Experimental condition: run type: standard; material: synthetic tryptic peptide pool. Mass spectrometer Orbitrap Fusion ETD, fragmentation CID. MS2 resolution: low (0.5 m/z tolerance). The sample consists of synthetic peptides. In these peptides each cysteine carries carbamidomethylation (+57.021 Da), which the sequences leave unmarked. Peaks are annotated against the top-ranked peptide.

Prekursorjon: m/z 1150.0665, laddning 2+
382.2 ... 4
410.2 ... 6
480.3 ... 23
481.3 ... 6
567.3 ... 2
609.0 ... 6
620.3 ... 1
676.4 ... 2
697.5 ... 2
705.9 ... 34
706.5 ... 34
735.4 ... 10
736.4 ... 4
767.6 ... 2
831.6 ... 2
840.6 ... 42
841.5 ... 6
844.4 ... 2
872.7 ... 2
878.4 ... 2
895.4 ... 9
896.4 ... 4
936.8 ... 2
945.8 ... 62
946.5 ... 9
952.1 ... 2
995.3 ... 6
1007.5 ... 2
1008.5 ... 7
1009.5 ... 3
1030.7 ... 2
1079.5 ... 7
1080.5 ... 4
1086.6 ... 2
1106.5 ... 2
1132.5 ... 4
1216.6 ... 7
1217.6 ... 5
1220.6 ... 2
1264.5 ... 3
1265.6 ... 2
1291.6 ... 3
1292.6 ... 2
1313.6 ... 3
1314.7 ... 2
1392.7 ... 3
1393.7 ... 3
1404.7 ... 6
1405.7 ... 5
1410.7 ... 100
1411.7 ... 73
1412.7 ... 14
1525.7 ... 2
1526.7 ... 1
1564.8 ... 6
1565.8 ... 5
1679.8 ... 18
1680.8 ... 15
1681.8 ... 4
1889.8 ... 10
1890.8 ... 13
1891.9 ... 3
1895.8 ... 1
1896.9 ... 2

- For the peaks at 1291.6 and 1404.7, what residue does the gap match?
  Gap: 113.1 | Match: leucine or isoleucine (L/I) | Residue mass: 113.1

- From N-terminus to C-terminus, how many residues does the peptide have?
  22 residues in total.

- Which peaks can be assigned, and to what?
  y4 (567.3), y6 (735.4), y7 (895.4), y8 (1008.5), y9 (1079.5), y10 (1216.6), y11 (1313.6), y12 (1410.7), y12++ (705.9), y15 (1679.8), y15++ (840.6), y17 (1889.8), y17++ (945.8), b5 (410.2), b13 (1220.6), b14 (1291.6), b15 (1404.7), b19 (1895.8), y7-NH3 (878.4), y12-H2O (1392.7), y12-NH3 (1393.7), a5 (382.2), y6 13C (736.4), y7 13C (896.4), y8 13C (1009.5), y9 13C (1080.5), y10 13C (1217.6), b14 13C (1292.6), y11 13C (1314.7), b15 13C (1405.7), y12 13C (1411.7), y15 13C (1680.8), y17 13C (1890.8), b19 13C (1896.9)

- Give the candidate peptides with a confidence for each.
  - (pyro)-QGAAVPLPGDPPHALCPAYQEK 0.99